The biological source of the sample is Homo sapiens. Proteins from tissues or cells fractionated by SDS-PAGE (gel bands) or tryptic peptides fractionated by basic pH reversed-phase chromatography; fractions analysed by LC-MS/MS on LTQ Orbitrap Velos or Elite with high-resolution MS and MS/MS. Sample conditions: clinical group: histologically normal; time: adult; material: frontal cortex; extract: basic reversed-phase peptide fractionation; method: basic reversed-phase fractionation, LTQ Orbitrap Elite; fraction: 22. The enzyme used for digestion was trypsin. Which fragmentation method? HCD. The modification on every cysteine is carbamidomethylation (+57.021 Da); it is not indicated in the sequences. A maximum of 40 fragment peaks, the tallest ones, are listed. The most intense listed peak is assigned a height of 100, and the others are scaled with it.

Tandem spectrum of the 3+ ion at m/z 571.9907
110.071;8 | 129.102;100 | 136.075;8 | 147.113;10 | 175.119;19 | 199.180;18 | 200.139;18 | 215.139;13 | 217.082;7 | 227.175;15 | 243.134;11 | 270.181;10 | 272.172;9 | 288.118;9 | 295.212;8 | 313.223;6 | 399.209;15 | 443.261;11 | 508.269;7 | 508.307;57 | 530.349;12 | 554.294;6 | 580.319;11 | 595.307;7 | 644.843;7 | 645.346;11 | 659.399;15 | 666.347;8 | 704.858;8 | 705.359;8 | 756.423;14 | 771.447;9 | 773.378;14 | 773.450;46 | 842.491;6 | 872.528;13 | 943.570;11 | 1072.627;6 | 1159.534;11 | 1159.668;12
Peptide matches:
1. AKLLESEAVNENLRK - 0.90
Formula: C73H128N22O25
Calculated monoisotopic mass: 1712.9421 Da
Precursor error: +4.8 ppm
Intensity explained: 26%
Backbone bonds with an ion: 4 of 14
Protein's organism: Homo sapiens
Labelled peaks: 129.10 y1-H2O | 147.11 y1 | 200.14 b2 | 295.21 b3-H2O | 313.22 b3 | 530.35 y4